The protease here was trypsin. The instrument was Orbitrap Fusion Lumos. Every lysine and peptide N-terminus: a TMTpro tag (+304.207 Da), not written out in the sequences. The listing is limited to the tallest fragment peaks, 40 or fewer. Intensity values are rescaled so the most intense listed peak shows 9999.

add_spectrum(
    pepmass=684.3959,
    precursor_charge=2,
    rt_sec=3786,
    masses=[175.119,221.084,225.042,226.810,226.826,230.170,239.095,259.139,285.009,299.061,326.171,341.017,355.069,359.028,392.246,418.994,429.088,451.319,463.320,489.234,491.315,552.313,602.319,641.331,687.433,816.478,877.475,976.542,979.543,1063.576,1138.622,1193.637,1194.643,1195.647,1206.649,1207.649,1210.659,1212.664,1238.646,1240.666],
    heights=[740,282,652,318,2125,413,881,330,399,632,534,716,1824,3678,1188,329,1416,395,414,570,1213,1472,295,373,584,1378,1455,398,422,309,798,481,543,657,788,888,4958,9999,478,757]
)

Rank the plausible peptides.
- SVPVEYLTR | almost certain, 99%

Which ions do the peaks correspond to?
ion	m/z
y1	175.119
y2-NH3	259.139
PVE internal	326.171
b1	392.246
a2	463.320
PVEY internal	489.234
b2	491.315
y4	552.313
PVEYL internal	602.319
b4	687.433
b5	816.478
y7	877.475
y8	976.542
b6	979.543